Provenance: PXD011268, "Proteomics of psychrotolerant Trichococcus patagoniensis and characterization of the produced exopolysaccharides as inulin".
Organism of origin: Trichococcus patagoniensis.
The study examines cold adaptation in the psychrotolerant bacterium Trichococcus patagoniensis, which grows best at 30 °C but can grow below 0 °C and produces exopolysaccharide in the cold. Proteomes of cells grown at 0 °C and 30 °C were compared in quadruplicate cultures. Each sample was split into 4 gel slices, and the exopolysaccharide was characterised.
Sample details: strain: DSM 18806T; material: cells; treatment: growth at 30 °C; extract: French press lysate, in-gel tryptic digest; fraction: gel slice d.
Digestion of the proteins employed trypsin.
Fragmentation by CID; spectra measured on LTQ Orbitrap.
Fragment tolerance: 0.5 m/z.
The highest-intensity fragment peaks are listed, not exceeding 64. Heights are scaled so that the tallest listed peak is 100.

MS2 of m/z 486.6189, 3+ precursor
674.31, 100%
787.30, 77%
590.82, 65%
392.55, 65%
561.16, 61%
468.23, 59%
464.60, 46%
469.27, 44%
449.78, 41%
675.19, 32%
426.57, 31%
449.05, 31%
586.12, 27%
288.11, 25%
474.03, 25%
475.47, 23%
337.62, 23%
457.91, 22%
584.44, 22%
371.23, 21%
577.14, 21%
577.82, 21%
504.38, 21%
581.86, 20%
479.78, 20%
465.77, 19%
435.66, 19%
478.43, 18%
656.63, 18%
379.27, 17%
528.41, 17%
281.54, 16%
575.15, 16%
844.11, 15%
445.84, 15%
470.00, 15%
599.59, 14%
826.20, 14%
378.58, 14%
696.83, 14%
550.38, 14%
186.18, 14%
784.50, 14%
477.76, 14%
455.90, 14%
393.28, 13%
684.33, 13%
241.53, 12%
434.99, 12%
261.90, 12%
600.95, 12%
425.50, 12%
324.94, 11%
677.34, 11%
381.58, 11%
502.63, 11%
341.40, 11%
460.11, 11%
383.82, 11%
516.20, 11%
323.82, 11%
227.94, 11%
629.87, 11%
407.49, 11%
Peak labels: y4 504.38, y5 +G 561.16, y6 +L 674.31, y6++ 337.62, b5 584.44, b7 +TV 784.50, b7++ 392.55, b8++ +L 449.78, b9++ +G 477.76, b11++ +PE 590.82, b12++ +M 656.63, y6 iso1 675.19
Peptide: LKKVDTVLGPEMK [confident]
Mods: none
Elemental formula: C65H116N16O19S
Calculated monoisotopic mass: 1456.8323 Da
Precursor error: +1.7 ppm
Intensity explained: 32%
Observed mass: 1456.835 Da